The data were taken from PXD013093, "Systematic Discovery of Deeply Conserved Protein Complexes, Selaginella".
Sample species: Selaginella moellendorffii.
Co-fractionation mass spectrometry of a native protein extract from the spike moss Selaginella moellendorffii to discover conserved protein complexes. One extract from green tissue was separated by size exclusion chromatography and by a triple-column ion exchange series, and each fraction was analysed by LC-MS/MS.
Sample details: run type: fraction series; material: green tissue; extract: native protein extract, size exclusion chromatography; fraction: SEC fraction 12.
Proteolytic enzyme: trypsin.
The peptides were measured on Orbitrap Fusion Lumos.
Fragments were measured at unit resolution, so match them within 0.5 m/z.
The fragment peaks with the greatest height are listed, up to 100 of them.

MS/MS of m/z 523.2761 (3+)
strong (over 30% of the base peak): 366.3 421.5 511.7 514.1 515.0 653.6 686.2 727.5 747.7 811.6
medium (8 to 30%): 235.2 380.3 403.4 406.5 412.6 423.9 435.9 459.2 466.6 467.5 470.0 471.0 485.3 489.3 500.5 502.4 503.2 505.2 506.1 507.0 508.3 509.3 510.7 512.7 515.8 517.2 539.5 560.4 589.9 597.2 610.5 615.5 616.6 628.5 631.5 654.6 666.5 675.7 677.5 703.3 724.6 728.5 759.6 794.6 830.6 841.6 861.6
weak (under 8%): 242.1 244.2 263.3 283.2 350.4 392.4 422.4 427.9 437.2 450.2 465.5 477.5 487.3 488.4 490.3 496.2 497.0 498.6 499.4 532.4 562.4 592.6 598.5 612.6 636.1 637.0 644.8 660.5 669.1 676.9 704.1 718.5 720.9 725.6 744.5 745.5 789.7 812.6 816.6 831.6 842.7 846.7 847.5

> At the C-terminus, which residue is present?
Lysine, i.e. K.

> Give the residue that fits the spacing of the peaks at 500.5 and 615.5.
The two peaks differ by 115.0; this matches aspartate (D), residue mass 115.0.

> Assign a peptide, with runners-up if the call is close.
YVLHDVPEDQKPK 99%

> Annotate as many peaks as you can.
m/z 653.6: y11++
m/z 421.5: y7++
m/z 727.5: b6
m/z 471.0: y8++
m/z 615.5: y5
m/z 500.5: y4
m/z 728.5: b6 isotope
m/z 235.2: a2
m/z 841.6: y7
m/z 616.6: y5 isotope
m/z 744.5: y6
m/z 244.2: y2
m/z 842.7: y7 isotope

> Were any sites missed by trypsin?
Count: 0.

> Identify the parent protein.
DYW domain-containing protein (SELMODRAFT_119445, D8SKP7), residues 395 to 407 (other genes whose proteins hold it: 1).